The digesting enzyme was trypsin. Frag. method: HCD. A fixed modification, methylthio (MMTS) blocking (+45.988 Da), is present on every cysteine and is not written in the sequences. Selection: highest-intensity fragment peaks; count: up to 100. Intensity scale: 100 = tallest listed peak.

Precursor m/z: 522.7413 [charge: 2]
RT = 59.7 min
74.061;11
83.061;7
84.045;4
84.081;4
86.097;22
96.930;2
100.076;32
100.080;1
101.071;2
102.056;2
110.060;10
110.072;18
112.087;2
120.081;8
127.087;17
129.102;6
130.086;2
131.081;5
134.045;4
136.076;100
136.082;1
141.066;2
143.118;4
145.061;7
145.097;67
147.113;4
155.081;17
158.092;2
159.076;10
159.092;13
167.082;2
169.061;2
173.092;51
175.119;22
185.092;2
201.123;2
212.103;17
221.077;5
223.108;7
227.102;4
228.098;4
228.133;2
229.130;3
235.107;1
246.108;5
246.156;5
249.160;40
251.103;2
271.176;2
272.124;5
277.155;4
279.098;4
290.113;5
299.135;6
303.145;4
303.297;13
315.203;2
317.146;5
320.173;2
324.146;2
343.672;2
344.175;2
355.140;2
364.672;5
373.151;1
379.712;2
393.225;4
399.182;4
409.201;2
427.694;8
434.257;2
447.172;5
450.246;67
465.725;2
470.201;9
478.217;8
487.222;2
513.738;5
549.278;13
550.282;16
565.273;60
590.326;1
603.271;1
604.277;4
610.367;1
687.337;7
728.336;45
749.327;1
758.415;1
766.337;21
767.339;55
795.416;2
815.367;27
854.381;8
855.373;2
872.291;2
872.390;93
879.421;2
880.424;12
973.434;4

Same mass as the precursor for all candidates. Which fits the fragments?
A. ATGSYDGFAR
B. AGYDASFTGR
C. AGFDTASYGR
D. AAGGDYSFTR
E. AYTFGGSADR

A
Per candidate, the matched b and y ions number 13 for A, 3 for B, 3 for C, 3 for D and 4 for E.

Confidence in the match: almost certain, 99%
Peak identities: y1 (175.119), y2 (246.156), y3 (393.225), y4 (450.246), y5 (565.273), y6 (728.336), y6^2+ (364.672), y7 (815.367), y8 (872.390), y9 (973.434), y9^2+ (487.222), b2 (173.092), b4 (317.146), y1-NH3 (158.092), y2-NH3 (229.130), y7-H2O^2+ (399.182), y8-H2O (854.381), y8-H2O^2+ (427.694), y9-H2O^2+ (478.217), b2-H2O (155.081), b3-H2O (212.103), b4-H2O (299.135), a2 (145.097), p-H2O^2+ (513.738), int TG-CO (131.081), int TG-H2O (141.066), int GS (145.061), int TG (159.076), int SY-CO (223.108), int TGS-H2O (228.098), int TGS (246.108), int SY (251.103), int YD (279.098), immonium T (74.061), immonium R-NH3 (112.087), immonium F (120.081), immonium Y (136.076)